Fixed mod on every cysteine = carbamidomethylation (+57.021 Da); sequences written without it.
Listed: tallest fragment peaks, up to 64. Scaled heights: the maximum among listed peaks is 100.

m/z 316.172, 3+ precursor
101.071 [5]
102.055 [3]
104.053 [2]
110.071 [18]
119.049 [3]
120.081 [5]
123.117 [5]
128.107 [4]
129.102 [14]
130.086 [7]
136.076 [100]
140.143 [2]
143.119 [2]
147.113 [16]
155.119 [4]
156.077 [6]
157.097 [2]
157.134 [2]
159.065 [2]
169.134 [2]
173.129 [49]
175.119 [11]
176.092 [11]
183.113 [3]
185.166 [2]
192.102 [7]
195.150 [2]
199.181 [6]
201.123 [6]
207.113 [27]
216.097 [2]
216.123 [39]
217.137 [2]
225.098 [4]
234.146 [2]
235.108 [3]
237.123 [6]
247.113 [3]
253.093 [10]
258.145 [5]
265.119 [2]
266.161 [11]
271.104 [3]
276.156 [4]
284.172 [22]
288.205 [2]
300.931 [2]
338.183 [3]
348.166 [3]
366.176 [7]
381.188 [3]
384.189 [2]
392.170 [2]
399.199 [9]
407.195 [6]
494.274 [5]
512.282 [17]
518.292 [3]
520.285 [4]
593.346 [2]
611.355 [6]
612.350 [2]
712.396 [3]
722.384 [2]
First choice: AYTVIDHK
Confidence: confident, 99%
Mods: none
Calculated monoisotopic mass: 945.4920 Da
Bonds covered: 6 of 7
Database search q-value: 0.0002
Observed mass: 945.494 Da
Fragment assignments: 110.071 (imm(H)) | 129.102 (y1-H2O) | 130.086 (y1-NH3) | 136.076 (imm(Y)) | 147.113 (y1) | 173.129 (TV-CO internal) | 183.113 (TV-H2O internal) | 201.123 (TV internal) | 207.113 (a2) | 225.098 (DH-CO internal) | 235.108 (b2) | 237.123 (YT-CO internal) | 253.093 (DH internal) | 265.119 (YT internal) | 266.161 (y2-H2O) | 284.172 (y2) | 366.176 (IDH internal) | 381.188 (y3-H2O) | 399.199 (y3) | 494.274 (y4-H2O) | 512.282 (y4) | 593.346 (y5-H2O) | 611.355 (y5) | 712.396 (y6)

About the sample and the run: Sample source (organism): Bombyx mori. Experimental condition: material: whole animal; time: egg, freshly laid (white); stage: egg. Proteolytic enzyme: trypsin. MS2 spectra: HCD, acquired on Orbitrap Exploris 480.